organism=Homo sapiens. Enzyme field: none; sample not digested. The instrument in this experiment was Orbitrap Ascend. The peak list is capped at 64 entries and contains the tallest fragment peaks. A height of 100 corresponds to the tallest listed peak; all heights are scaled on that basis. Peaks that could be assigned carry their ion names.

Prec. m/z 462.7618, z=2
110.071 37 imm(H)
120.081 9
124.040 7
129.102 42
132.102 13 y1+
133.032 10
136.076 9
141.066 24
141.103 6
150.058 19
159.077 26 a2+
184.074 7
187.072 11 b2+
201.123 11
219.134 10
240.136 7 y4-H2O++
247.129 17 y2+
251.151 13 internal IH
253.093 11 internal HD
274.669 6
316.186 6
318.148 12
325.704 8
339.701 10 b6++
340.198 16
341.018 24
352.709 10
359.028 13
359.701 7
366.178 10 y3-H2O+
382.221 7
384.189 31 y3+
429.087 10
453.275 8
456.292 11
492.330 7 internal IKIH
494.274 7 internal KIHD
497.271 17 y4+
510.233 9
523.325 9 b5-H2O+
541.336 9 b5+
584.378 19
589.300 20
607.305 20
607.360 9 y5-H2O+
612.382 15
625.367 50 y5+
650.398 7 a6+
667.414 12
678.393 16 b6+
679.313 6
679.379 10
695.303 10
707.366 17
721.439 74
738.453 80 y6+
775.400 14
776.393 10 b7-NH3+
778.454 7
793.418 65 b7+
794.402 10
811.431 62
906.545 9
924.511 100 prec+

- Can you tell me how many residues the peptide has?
  Peptide length = 8 residues.

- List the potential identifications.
  GEIKIHDL
Reliability: 0.99

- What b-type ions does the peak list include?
  b2, b5, b6 and b7.